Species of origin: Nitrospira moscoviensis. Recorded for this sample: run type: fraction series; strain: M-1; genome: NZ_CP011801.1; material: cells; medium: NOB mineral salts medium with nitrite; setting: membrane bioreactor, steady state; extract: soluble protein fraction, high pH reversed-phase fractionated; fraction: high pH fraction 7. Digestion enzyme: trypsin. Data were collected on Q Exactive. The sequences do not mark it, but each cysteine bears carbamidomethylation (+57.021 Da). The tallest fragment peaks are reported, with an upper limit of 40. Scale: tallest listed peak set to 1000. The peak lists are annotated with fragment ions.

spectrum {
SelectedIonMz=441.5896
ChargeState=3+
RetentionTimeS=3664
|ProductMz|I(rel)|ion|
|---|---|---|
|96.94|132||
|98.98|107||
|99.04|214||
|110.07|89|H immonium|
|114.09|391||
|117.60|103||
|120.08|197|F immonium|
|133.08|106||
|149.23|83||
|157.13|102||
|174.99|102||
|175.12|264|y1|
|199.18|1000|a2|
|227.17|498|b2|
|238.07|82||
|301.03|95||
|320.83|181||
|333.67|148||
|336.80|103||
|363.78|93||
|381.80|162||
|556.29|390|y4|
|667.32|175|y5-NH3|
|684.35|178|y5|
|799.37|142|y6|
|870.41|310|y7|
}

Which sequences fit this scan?
LLLLADQPFHR
Probability: 99%

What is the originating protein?
Putative Pytoene desaturase (NITMOv2_1425, A0A0K2GB88), residues 312 to 322.